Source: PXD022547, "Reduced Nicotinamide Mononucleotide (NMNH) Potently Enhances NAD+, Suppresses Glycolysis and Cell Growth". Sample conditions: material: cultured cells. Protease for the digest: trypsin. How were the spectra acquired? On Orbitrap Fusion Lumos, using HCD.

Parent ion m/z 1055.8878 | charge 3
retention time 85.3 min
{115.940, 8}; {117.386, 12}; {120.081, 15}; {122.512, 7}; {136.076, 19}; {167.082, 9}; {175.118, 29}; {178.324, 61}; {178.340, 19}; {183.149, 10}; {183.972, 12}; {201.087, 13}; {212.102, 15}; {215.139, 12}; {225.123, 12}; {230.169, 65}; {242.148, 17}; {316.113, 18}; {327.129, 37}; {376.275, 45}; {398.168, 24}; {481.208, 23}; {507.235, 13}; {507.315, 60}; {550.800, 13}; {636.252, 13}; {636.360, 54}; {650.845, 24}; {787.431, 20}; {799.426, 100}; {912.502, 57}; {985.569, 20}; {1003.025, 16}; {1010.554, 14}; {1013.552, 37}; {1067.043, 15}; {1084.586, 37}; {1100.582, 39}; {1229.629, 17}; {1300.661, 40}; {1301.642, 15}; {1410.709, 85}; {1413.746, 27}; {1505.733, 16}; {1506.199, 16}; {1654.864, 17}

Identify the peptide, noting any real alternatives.
EAIQK(tmt)WDEALQLTPNDATLYEMK(tmt)
Reliability: 0.99
Other contenders: n/a

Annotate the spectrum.
799.426 y4, 1410.709 y10, 230.169 whole tag, 507.315 y2, 912.502 y5, 636.360 y3, 376.275 y1, 1300.661 b9, 1100.582 b7, 327.129 internal PND, 1013.552 y6, 1084.586 y7, 1413.746 b10, 398.168 internal PNDA, 650.845 b9++, 787.431 internal QK(tmt)WD, 985.569 b6, 136.076 Y immonium, 316.113 internal DEA, 1229.629 b8, 242.148 internal IQ, 212.102 internal PN, 550.800 b7++, 201.087 b2, 215.139 internal LT

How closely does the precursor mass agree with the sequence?
That is an error of -1.7 ppm, since the calculated m/z is 1055.8896.

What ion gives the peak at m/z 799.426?
Ion y4 is the peak at m/z 799.426: the last 4 residues (YEMK), charge 1+.

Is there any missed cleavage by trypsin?
missed=1; after K5.

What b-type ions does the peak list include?
b2, b6, b7, b8, b9 and b10.